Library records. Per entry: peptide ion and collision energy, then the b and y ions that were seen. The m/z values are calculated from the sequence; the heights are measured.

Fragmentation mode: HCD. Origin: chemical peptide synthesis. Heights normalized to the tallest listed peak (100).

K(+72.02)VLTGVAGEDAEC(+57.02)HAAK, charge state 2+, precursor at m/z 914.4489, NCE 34
-----
> 147.113 12 [y1]
> 289.187 14 [y3]
> 300.192 100 [b2]
> 413.276 49 [b3]
> 426.246 23 [y4]
> 514.324 11 [b4]
> 1087.447 10 [y10]
> 1314.574 11 [y13]
-----

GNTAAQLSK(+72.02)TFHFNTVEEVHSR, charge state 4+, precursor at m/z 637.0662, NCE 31
-----
> 172.072 64 [b2]
> 175.119 22 [y1]
> 249.643 11 [y4^2+]
> 262.151 28 [y2]
> 273.119 37 [b3]
> 314.164 6 [y5^2+]
> 344.156 14 [b4]
> 378.685 10 [y6^2+]
> 399.210 43 [y3]
> 415.194 15 [b5]
> 428.220 3 [y7^2+]
> 478.743 1 [y8^2+]
> 498.278 35 [y4]
> 501.244 7 [y12^3+]
> 522.770 4 [b10^2+]
> 530.595 1 [b14^3+]
> 534.927 1 [y13^3+]
> 535.765 7 [y9^2+]
> 596.304 2 [b11^2+]
> 597.300 1 [b16^3+]
> 601.632 4 [y14^3+]
> 609.299 18 [y10^2+]
> 627.321 49 [y5]
> 630.643 14 [y15^3+]
> 640.315 2 [b17^3+]
> 656.336 1 [b7]
> 668.338 19 [y16^3+]
> 677.829 21 [y11^2+]
> 683.329 3 [b18^3+]
> 711.024 7 [y17^3+]
> 716.352 1 [b19^3+]
> 734.703 2 [y18^3+]
> 738.367 10 [b13^2+]
> 743.368 1 [b8]
> 751.363 19 [y12^2+]
> 756.363 68 [y6]
> 758.382 10 [y19^3+]
> 795.389 6 [b14^2+]
> 801.887 26 [y13^2+]
> 845.913 3 [b15^2+]
> 855.432 15 [y7]
> 901.945 32 [y14^2+]
> 943.484 2 [b9]
> 945.461 100 [y15^2+]
> 956.480 17 [y8]
> 1002.003 74 [y16^2+]
> 1024.490 1 [b18^2+]
> 1044.532 1 [b10]
> 1066.032 3 [y17^2+]
> 1070.522 16 [y9]
> 1101.551 5 [y18^2+]
> 1217.591 16 [y10]
> 1354.650 10 [y11]
> 1501.718 4 [y12]
> 1602.766 1 [y13]
-----

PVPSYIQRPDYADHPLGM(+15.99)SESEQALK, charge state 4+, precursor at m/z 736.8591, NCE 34
-----
> 147.113 87 [y1]
> 197.128 100 [b2]
> 260.197 31 [y2]
> 331.234 24 [y3]
> 459.293 19 [y4]
> 653.321 82 [y12^2+]
> 675.367 9 [y6]
> 714.342 10 [b19^3+]
> 721.851 17 [y13^2+]
> 804.410 11 [y7]
> 855.408 23 [y22^3+]
> 884.418 27 [y23^3+]
> 891.442 23 [y8]
> 896.415 49 [y16^2+]
> 916.769 68 [y24^3+]
> 1002.454 10 [y18^2+]
> 1038.477 30 [y9]
> 1095.499 53 [y10]
> 1208.583 26 [y11]
> 1305.635 37 [y12]
> 1307.598 90 [b23^2+]
-----

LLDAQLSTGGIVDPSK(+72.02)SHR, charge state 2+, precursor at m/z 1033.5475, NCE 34
-----
> 175.119 9 [y1]
> 227.175 6 [b2]
> 312.178 4 [y2]
> 342.202 15 [b3]
> 399.210 5 [y3]
> 413.239 6 [b4]
> 541.298 12 [b5]
> 783.411 100 [y6]
> 898.438 11 [y7]
> 920.463 6 [y17^2+]
> 997.506 14 [y8]
> 1167.612 6 [y10]
> 1224.633 22 [y11]
> 1325.681 15 [y12]
> 1412.713 30 [y13]
> 1525.797 15 [y14]
-----

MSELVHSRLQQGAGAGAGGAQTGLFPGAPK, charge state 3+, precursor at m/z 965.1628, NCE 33
-----
> 147.113 3 [y1]
> 244.166 3 [y2]
> 372.224 1 [y4]
> 461.206 1 [b4]
> 527.279 1 [b9^2+]
> 572.311 6 [y12^2+]
> 591.308 1 [b10^2+]
> 636.341 4 [y14^2+]
> 700.370 2 [y16^2+]
> 719.367 4 [b13^2+]
> 764.399 1 [y18^2+]
> 783.396 2 [b15^2+]
> 1139.572 2 [b24^2+]
> 1200.637 2 [y13]
> 1271.674 100 [y14]
> 1273.683 20 [y27^2+]
> 1381.720 2 [y29^2+]
> 1399.733 11 [y16]
> 1456.754 2 [y17]
> 1565.785 10 [b15]
-----

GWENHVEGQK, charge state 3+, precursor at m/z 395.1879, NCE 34
-----
> 147.113 99 [y1]
> 244.108 86 [b2]
> 275.171 7 [y2]
> 332.193 87 [y3]
> 349.185 57 [y6^2+]
> 406.206 22 [y7^2+]
> 461.235 100 [y4]
> 470.728 15 [y8^2+]
> 560.304 73 [y5]
> 697.363 41 [y6]
> 811.406 5 [y7]
-----

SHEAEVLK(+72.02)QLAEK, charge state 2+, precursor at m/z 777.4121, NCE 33
-----
> 147.113 40 [y1]
> 225.098 100 [b2]
> 276.155 12 [y2]
> 347.193 10 [y3]
> 354.141 40 [b3]
> 425.178 10 [b4]
> 460.277 8 [y4]
> 554.221 20 [b5]
> 588.335 10 [y5]
> 653.289 16 [b6]
> 766.373 13 [b7]
> 788.451 11 [y6]
> 901.535 6 [y7]
> 966.489 7 [b8]
> 1000.604 9 [y8]
> 1129.646 6 [y9]
> 1200.683 7 [y10]
> 1329.726 6 [y11]
-----